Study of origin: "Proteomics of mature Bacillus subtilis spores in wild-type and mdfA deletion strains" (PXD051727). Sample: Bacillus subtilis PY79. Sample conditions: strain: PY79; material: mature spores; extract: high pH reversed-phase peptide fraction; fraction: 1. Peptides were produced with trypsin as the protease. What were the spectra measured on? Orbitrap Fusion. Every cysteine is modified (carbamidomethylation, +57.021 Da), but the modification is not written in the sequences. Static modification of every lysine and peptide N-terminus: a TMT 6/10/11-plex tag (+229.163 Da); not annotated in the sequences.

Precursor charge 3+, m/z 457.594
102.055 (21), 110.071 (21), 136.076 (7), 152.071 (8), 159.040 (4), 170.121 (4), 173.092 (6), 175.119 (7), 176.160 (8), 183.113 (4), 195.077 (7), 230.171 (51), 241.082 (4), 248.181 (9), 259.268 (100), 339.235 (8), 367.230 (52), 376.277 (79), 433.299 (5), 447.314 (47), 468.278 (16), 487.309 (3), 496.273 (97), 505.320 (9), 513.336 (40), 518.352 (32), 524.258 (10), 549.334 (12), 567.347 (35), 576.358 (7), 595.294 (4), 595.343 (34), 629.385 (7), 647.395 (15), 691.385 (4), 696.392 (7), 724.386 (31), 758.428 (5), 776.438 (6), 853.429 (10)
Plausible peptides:
* HEVEEAAK (very high)
Chemical formula: C54[13C]8H101N13[15N]2O19
Calculated monoisotopic mass: 1369.7607 Da
Backbone bonds with an ion: 7 of 7
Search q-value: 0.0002
Observed mass: 1369.760 Da
Residues whose order the peaks leave open: none
Fragment assignments: 102.055 imm. E | 110.071 imm. H | 230.171 whole tag | 339.235 a1 | 367.230 b1 | 376.277 y1 | 447.314 y2 | 468.278 a2 | 496.273 b2 | 518.352 y3 | 567.347 a3 | 595.343 b3 | 629.385 y4-H2O | 647.395 y4 | 696.392 a4 | 724.386 b4 | 758.428 y5-H2O | 776.438 y5 | 853.429 b5